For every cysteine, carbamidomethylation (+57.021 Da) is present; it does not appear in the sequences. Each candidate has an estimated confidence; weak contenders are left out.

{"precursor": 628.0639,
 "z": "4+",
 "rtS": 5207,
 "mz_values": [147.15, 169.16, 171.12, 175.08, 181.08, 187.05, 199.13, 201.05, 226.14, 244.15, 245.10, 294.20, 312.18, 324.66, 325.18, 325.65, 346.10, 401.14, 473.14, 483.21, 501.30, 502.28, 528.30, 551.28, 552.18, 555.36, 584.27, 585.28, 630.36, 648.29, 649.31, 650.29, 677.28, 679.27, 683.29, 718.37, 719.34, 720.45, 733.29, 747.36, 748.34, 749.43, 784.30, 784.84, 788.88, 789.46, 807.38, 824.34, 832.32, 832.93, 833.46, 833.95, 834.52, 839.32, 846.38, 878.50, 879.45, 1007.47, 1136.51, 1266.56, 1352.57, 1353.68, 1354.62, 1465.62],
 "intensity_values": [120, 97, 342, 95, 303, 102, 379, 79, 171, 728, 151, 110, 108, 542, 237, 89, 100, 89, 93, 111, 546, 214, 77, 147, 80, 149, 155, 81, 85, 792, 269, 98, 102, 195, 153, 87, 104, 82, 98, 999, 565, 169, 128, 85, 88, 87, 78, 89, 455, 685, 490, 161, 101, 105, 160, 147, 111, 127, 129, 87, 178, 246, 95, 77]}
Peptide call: KGESVM[Oxidation]VVPTLSEEEAKQCFPK - 0.99
Chemical formula: C108H177N27O37S2 | Monoisotopic mass: 2508.2240 Da | Matched intensity: 58% | Cleavages seen: 15 of 21 | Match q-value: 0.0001 | Protein match: Peroxiredoxin-6 (Prdx6, O08709) | Location: 183-204 | Protein's organism: Mus musculus | Measured neutral mass: 2508.226 Da
Fragment assignments: y1 (147.15), y2 (244.15), y4 (551.28), y5 (679.27), y6 (807.38), y7 (878.50), y8 (1007.47), y9 (1136.51), y11 (1352.57), y11++ (677.28), y12 (1465.62), y12++ (733.29), y13++ (784.30), y14++ (832.32), y14+++ (555.36), b5 (501.30), b6 (648.29), b6++ (324.66), b7 (747.36), b8 (846.38), y2-H2O (226.14), y6-H2O (789.46), b2-NH3 (169.16), b5-H2O (483.21), b6-H2O (630.36), a7 (719.34), b5 isotope (502.28), b6 isotope (649.31), b7 isotope (748.34)

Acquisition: The biological source of the sample is Mus musculus. Proteolysis: trypsin. MS2 resolution: low (0.5 m/z tolerance).